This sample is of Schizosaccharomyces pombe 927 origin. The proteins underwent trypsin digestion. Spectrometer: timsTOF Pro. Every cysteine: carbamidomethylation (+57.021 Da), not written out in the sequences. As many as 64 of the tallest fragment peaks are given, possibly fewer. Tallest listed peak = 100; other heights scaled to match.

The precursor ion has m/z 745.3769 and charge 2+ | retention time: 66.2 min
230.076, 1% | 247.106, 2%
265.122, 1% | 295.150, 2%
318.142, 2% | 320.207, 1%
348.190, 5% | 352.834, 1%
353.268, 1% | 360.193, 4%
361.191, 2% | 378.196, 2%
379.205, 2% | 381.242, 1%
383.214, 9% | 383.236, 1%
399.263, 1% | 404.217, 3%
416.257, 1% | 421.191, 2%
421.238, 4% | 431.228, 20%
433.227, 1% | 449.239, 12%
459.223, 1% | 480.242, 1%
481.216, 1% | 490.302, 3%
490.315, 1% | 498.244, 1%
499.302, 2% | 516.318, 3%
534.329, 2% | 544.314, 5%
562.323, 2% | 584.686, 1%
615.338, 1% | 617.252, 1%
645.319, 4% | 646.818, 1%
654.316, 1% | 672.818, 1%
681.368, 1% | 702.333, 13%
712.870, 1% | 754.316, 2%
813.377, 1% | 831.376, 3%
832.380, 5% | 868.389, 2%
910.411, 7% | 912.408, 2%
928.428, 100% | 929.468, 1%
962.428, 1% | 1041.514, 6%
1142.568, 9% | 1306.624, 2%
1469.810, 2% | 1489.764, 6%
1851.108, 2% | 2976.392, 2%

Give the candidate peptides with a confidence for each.
ALYTLPEGFDAHR
Assignment confidence: near certain, 99%

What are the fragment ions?
928.428: y8; 431.228: b4-H2O; 702.333: y6; 449.239: b4; 1142.568: y10; 383.214: y3; 910.411: y8-H2O; 1041.514: y9; 348.190: b3; 544.314: b5-H2O; 645.319: y5; 831.376: y7; 295.150: y2-NH3; 534.329: a5; 562.323: b5; 498.244: y4; 481.216: y4-NH3

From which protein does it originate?
2-oxoglutarate dehydrogenase, mitochondrial (kgd1, O74378), residues 613 to 625.

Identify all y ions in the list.
y3, y4, y5, y6, y7, y8, y9 and y10.